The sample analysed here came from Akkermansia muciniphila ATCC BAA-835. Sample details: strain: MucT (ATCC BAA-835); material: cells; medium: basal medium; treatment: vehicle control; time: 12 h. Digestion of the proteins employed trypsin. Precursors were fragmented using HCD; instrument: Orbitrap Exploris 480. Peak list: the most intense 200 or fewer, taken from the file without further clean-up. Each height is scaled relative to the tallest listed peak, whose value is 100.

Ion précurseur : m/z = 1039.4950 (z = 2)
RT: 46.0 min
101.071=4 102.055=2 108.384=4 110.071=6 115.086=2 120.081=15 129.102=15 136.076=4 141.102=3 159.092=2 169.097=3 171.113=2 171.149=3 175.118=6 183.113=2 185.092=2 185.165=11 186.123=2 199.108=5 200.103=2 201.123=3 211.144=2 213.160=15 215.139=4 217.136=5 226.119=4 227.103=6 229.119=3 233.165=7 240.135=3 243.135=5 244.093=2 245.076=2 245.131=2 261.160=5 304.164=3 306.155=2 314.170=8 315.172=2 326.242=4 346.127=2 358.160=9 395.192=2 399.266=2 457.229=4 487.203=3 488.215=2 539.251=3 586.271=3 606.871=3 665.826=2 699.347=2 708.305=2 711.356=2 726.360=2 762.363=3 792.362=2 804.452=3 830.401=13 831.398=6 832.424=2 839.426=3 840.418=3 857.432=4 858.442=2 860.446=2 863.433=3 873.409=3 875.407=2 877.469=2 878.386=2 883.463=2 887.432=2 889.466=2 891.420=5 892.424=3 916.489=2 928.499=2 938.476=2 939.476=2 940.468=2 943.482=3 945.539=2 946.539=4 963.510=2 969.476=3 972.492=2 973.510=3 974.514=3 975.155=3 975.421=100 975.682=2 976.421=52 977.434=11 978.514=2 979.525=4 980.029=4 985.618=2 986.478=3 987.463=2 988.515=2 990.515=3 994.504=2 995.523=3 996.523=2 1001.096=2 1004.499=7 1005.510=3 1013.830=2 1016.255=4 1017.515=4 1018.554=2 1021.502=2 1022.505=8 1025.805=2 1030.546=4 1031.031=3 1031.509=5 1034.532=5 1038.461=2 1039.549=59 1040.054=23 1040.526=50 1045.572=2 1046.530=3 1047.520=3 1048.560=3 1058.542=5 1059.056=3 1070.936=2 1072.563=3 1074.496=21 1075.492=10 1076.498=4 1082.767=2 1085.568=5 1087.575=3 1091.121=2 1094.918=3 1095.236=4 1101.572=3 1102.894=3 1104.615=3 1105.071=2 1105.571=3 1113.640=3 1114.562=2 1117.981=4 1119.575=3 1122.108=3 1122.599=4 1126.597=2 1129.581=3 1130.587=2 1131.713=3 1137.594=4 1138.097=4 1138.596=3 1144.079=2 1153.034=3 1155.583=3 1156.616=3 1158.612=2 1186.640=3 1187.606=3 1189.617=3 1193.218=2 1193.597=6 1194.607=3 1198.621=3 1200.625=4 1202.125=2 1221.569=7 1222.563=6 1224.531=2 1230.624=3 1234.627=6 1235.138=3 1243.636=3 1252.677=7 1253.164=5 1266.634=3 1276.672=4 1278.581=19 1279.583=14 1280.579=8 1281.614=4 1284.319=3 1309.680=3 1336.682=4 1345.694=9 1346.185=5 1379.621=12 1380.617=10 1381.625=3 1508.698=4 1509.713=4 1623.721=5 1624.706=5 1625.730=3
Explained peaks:
  175.118 y1
  878.386 y8
  975.421 y9
  488.215 y9^2
  1074.496 y10
  1221.569 y11
  1278.581 y12
  1379.621 y13
  1508.698 y14
  1623.721 y15
  213.160 b2
  326.242 b3
  699.347 b6
  857.432 b8
  1004.499 b9
  1200.625 b11
  839.426 b8-H2O
  986.478 b9-H2O
  1085.568 b10-H2O
  185.165 a2
  171.113 internal LG
  211.144 internal PL
  215.139 internal LE-CO
  243.135 internal LE
  245.076 internal ED
  346.127 internal DET
  358.160 internal LED
  457.229 internal VLED
  487.203 internal LEDE
  102.055 imm. E
  120.081 imm. F
  858.442 b8 13C
  976.421 y9 13C
  1005.510 b9 13C
  1075.492 y10 13C
  1076.498 y10 13C2
  1222.563 y11 13C
  1279.583 y12 13C
  1280.579 y12 13C2
  1380.617 y13 13C
  1381.625 y13 13C2
  1509.713 y14 13C
Best match: LVLEDETGFVPCT[Dehydrated]PLGCM[Oxidation]R 80%
Precursor neutral mass: 2076.975 Da